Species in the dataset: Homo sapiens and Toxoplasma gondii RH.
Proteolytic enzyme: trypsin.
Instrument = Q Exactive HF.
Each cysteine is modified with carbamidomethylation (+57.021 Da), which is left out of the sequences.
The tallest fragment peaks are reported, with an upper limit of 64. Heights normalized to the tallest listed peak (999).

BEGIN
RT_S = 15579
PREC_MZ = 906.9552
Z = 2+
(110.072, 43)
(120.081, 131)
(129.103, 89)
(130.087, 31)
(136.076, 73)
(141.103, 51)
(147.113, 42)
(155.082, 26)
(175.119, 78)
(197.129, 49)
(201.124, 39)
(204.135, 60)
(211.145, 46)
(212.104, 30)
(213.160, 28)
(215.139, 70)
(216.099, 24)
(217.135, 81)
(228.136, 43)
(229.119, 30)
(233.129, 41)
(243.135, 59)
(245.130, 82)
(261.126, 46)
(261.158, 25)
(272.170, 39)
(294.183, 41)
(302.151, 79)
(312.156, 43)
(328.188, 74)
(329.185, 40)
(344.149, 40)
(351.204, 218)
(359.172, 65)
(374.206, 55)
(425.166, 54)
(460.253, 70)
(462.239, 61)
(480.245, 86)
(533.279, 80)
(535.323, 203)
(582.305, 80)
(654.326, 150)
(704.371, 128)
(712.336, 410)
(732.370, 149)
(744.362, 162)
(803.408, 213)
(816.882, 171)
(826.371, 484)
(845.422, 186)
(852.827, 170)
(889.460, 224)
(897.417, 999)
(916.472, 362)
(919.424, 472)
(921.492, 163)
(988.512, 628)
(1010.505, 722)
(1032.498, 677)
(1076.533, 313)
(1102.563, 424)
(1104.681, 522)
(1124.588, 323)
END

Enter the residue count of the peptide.
Its length is 17 residues.

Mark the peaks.
imm(F) (120.081) | y1-H2O (129.103) | y1-NH3 (130.087) | imm(Y) (136.076) | a2 (141.103) | y1 (147.113) | y2 (204.135) | int GGP (212.104) | int PFG (302.151) | y3 (351.204) | int PFGG (359.172) | int PYL (374.206) | y4-H2O (462.239) | y4 (480.245) | y6 (712.336) | b8 (803.408) | y7 (826.371) | y8 (897.417) | y9 (1010.505)

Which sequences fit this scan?
#1 APFGGPYLLANMTEFGK, probability 99%

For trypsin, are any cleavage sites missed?
None present.

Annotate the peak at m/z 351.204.
At m/z 351.204 the ion is y3, which denotes the last 3 residues (FGK), charge 1+.